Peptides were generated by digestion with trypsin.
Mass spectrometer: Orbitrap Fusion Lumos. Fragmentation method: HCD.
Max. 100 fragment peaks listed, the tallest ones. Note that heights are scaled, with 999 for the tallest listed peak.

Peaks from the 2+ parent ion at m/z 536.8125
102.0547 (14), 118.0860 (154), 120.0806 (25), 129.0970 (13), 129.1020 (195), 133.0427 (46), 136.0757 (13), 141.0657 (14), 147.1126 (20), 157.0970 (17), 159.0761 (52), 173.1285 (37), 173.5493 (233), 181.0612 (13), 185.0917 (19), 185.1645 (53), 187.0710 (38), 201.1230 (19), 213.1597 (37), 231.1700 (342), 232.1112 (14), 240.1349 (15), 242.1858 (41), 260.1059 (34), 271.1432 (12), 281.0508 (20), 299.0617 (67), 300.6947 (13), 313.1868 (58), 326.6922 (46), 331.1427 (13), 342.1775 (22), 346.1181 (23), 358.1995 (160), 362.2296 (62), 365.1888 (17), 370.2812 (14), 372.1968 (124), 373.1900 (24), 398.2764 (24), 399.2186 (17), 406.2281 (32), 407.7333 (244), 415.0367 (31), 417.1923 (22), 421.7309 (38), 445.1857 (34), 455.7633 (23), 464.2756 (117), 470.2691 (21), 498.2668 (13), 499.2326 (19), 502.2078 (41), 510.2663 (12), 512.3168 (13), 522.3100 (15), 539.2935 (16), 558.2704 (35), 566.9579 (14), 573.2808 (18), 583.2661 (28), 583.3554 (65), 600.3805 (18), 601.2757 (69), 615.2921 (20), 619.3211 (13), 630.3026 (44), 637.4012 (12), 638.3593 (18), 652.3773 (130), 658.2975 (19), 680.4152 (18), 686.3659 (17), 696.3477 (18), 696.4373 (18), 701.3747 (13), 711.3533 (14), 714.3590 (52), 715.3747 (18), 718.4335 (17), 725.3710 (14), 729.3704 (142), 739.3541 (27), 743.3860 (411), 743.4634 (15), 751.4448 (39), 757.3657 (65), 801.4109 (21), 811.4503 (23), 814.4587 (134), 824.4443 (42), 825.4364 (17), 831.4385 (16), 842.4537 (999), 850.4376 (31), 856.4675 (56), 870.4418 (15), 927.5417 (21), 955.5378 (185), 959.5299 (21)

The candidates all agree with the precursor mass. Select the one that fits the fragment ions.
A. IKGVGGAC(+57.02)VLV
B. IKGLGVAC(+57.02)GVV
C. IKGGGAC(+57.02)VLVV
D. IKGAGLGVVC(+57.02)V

Option A, IKGVGGAC(+57.02)VLV.

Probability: 0.99
Annotation: 118.09 y1; 129.10 int(GV-CO); 133.04 imm C(cam); 157.10 int(GV); 213.16 y2-H2O; 231.17 y2; 232.11 int(C(+57.02)V-CO); 242.19 b2; 260.11 int(C(+57.02)V); 331.14 int(AC(+57.02)V); 346.12 int(GGAC(+57.02)); 370.28 a4; 372.20 b8^2+; 373.19 int(C(+57.02)VL); 398.28 b4; 421.73 b9^2+; 512.32 b6; 583.36 b7; 725.37 b8-H2O; 743.39 b8; 814.46 a9; 824.44 b9-H2O; 831.44 y9; 842.45 b9; 927.54 a10; 955.54 b10; 959.53 y10